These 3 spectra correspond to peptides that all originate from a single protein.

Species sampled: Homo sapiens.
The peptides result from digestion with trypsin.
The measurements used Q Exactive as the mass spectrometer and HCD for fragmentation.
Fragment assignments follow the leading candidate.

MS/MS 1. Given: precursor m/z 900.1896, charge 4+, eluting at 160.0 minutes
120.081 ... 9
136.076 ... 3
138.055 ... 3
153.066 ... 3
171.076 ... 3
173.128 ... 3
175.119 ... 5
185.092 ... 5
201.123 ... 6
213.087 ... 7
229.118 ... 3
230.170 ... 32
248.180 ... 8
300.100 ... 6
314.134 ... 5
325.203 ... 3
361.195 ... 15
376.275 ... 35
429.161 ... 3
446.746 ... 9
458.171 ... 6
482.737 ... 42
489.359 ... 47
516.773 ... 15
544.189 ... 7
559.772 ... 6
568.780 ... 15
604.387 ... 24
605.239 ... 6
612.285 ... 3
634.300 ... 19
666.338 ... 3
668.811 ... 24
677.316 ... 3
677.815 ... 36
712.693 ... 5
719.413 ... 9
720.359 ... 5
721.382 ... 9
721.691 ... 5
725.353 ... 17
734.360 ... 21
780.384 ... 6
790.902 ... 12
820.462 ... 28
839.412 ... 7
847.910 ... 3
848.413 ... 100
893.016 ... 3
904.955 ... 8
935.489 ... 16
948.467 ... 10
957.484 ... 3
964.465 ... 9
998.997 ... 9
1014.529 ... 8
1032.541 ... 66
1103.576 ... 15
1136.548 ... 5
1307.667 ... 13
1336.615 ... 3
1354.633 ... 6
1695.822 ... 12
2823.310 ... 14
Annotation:
mz,ion
376.275,y1
489.359,y2
604.387,y3
719.413,y4
820.462,y5
935.489,y6
1032.541,y7
516.773,y7++
1103.576,y8
1307.667,y10
721.382,b4
361.195,b4++
964.465,b6
482.737,b6++
1136.548,b8
568.780,b8++
634.300,b9++
1354.633,b10
677.815,b10++
734.360,b11++
790.902,b12++
1695.822,b13
848.413,b13++
904.955,b14++
948.467,b15++
1014.529,y7-H2O
559.772,b8-H2O++
1336.615,b10-H2O
668.811,b10-H2O++
725.353,b11-H2O++
839.412,b13-H2O++
173.128,int SI-CO
185.092,int PD-CO
201.123,int SI
213.087,int PD
229.118,int LD
314.134,int PDT
429.161,int PDTD
544.189,int PDTDD
120.081,imm(F)
136.076,imm(Y)
230.170,tag ion
Rank 1: (+229.16)-YRGDQDATMSILDISM(+15.99)M(+15.99)TGFAPDTDDLK(+229.16)
Confidence: 0.90

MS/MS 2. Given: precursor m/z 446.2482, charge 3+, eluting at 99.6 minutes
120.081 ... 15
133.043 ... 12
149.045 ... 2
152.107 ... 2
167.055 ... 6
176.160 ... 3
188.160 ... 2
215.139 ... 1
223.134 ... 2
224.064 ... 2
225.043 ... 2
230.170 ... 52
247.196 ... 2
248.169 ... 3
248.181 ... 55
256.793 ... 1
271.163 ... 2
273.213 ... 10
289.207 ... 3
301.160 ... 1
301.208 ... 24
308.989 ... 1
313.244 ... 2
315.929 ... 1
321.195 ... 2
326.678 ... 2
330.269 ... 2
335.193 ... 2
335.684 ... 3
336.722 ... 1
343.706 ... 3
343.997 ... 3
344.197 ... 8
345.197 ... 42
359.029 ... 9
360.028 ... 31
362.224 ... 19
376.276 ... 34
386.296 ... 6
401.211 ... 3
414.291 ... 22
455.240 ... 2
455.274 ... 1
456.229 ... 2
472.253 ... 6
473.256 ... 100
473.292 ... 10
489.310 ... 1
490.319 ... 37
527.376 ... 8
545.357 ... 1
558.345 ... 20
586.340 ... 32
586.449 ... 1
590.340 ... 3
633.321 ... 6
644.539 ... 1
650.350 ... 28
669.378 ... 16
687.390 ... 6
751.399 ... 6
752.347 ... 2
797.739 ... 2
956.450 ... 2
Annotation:
mz,ion
376.276,y1
490.319,y2
650.350,y3
751.399,y4
345.197,b1
473.256,b2
586.340,b3
687.390,b4
473.292,y2-NH3
633.321,y3-NH3
456.229,b2-NH3
669.378,b4-H2O
558.345,a3
215.139,int LT
133.043,imm(C(cam))
230.170,tag ion
Rank 1: (+229.16)-DQLTC(+57.02)NK(+229.16)
Confidence: 0.99

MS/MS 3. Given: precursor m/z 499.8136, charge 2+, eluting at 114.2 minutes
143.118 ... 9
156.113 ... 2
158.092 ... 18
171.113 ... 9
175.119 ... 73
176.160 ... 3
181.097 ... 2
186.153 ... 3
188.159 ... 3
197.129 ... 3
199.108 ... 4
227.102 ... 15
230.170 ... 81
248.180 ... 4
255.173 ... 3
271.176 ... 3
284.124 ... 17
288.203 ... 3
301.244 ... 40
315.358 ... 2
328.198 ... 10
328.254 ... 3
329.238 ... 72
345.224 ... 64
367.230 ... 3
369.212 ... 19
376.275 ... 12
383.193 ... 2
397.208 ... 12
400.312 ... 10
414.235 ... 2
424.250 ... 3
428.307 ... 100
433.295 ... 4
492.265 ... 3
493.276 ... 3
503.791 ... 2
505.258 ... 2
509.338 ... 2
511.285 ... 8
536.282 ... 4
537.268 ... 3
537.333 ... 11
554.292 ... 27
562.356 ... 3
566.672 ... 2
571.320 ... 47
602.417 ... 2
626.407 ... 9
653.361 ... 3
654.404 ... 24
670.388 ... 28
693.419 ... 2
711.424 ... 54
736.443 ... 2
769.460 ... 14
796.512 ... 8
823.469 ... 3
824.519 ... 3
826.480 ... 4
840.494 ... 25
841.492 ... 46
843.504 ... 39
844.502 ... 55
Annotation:
mz,ion
175.119,y1
288.203,y2
345.224,y3
571.320,y5
670.388,y6
329.238,b1
428.307,b2
654.404,b4
711.424,b5
158.092,y1-NH3
271.176,y2-NH3
328.198,y3-NH3
554.292,y5-NH3
653.361,y6-NH3
693.419,b5-H2O
301.244,a1
400.312,a2
626.407,a4
143.118,int GI-CO
171.113,int GI
197.129,int VP
199.108,int PE-CO
227.102,int PE
284.124,int PEG
383.193,int VPEG
397.208,int PEGI
230.170,tag ion
Rank 1: (+229.16)-VVPEGIR
Confidence: 0.98

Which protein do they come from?
Complement C3 (C3, P01024).